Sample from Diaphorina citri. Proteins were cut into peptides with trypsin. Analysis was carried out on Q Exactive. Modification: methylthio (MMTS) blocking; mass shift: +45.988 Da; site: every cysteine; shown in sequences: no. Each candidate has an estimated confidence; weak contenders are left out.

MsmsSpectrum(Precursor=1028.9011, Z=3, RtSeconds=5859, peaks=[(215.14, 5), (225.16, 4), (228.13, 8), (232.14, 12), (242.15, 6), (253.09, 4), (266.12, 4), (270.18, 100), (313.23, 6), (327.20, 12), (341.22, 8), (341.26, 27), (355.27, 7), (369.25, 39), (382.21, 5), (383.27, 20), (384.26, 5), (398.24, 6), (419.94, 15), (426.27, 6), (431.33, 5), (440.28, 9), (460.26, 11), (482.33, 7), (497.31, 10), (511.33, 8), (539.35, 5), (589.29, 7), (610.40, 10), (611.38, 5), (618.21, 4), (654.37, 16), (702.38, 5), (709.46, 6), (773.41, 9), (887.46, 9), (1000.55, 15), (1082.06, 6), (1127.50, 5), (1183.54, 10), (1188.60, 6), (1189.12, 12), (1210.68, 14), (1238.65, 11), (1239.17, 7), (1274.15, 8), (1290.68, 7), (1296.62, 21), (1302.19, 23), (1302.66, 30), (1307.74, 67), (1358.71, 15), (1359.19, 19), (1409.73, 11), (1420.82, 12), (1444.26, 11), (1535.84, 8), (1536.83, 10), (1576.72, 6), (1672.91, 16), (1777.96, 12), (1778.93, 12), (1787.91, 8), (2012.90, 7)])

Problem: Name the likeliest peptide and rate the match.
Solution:
  VVAVIGAVVDVQFDHDLPPILNALEVEGR | firm, 99%

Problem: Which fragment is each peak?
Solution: [(228.13, "internal-VQ"), (232.14, "y2"), (242.15, "internal-IGA"), (253.09, "internal-DH"), (270.18, "b3"), (327.20, "internal-GAVV"), (341.22, "internal-ILN"), (341.26, "a4"), (369.25, "b4"), (383.27, "internal-VAVI"), (460.26, "y4"), (482.33, "b5"), (539.35, "b6"), (589.29, "y5"), (610.40, "b7"), (654.37, "y12^2+"), (702.38, "y6"), (709.46, "b8"), (773.41, "y7"), (887.46, "y8"), (1000.55, "y9"), (1188.60, "y21^2+"), (1210.68, "y11"), (1290.68, "y12-17"), (1302.19, "y24^2+"), (1307.74, "y12"), (1358.71, "y25^2+"), (1420.82, "y13"), (1535.84, "y14"), (1536.83, "y14 iso1"), (1672.91, "y15"), (1777.96, "b17"), (1787.91, "y16")]

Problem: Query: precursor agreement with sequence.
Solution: The mass error is +5.2 ppm, as the calculated m/z is 1028.8958.

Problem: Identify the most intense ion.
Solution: Peak m/z 270.18 -> b3: the first 3 residues (VVA), charge 1+.

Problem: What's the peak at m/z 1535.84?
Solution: The peak at m/z 1535.84 belongs to y14, i.e. the last 14 residues (DLPPILNALEVEGR), charge 1+.